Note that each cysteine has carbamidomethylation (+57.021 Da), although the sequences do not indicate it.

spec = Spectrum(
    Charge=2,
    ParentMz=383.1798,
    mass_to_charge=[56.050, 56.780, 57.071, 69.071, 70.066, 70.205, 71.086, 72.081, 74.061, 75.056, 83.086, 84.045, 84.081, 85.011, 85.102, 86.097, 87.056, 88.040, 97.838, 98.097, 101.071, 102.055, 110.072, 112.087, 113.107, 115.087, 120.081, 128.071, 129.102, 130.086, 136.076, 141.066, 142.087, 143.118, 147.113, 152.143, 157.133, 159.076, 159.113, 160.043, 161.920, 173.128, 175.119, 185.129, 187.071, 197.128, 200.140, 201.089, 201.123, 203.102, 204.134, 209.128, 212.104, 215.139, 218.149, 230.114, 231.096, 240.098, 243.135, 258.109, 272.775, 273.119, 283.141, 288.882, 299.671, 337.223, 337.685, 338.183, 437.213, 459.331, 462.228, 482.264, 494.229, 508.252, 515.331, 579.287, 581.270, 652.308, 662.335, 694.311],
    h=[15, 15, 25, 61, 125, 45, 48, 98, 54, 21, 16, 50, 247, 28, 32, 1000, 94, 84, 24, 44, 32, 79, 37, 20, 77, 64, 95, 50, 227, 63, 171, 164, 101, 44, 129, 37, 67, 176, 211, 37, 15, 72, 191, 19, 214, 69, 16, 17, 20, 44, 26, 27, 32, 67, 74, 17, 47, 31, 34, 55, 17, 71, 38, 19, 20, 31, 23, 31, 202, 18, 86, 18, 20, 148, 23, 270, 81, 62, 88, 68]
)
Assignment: ADAAFDR [0.95]
Modified residues: none; Calculated monoisotopic mass: 764.3453 Da; Precursor error: -0.4 ppm; Share of listed intensity explained: 26%; Backbone bonds with an ion: 5 of 6; Taxon: Flavobacterium johnsoniae; Residues whose order the peaks leave open: F5-D6
Ions assigned:
88.040 → imm D
112.087 → imm R-NH3
120.081 → imm F
159.076 → a(2)
175.119 → y(1)
187.071 → b(2)
230.114 → a(3)
240.098 → b(3)-H2O
258.109 → b(3)
273.119 → y(2)-NH3
437.213 → y(3)
508.252 → y(4)
579.287 → y(5)
694.311 → y(6)

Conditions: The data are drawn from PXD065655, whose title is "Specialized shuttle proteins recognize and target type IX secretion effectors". The sample is from Flavobacterium johnsoniae. Sample conditions: strain: CJ1827 (streptomycin-resistant derivative of ATCC 17061); material: cell lysate; medium: Casitone Yeast Extract (CYE); extract: anti-GFP co-immunoprecipitation after DSSO cross-linking. Protease: trypsin. The spectra were recorded on Q Exactive Plus. These are deconvoluted peaks, so an ion of higher charge, the precursor included, can appear at its 1+ m/z.